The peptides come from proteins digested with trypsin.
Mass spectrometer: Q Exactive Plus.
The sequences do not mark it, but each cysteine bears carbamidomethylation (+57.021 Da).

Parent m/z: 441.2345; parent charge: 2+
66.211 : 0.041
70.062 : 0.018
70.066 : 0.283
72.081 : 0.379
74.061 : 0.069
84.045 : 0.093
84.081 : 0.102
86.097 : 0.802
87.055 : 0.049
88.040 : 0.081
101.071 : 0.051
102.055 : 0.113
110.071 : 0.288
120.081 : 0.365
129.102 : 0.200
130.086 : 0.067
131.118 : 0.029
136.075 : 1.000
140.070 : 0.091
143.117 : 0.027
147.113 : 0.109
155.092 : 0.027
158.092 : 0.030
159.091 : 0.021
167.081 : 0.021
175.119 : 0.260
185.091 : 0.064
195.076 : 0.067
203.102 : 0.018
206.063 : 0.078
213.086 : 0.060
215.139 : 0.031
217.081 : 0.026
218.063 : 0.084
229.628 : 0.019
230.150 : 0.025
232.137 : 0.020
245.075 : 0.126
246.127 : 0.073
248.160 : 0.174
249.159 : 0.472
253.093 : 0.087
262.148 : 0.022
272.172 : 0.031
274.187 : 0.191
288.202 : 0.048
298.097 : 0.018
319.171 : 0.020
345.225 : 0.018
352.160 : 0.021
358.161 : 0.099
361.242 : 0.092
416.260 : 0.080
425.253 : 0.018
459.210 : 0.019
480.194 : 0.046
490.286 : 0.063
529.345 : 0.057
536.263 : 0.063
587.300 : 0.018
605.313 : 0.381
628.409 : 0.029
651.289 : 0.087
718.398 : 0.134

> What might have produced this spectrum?
YIDELTK (confident)

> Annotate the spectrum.
136.075 is imm Y; 86.097 is imm L/I; 249.159 is a2; 605.313 is y5; 129.102 is y1-H2O; 248.160 is y2; 718.398 is y6; 245.075 is int. DE; 102.055 is imm E; 147.113 is y1; 84.081 is imm K-NH3; 358.161 is int. IDE; 84.045 is imm E-H2O; 361.242 is y3; 88.040 is imm D; 74.061 is imm T; 130.086 is y1-NH3; 490.286 is y4; 215.139 is int. LT; 217.081 is int. DE-CO; 230.150 is y2-H2O; 459.210 is int. DELT; 587.300 is y5-H2O

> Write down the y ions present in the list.
y1, y2, y3, y4, y5 and y6.

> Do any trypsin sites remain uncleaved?
No, none.

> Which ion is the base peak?
At m/z 136.075 the ion is imm Y, which denotes the immonium ion of tyrosine.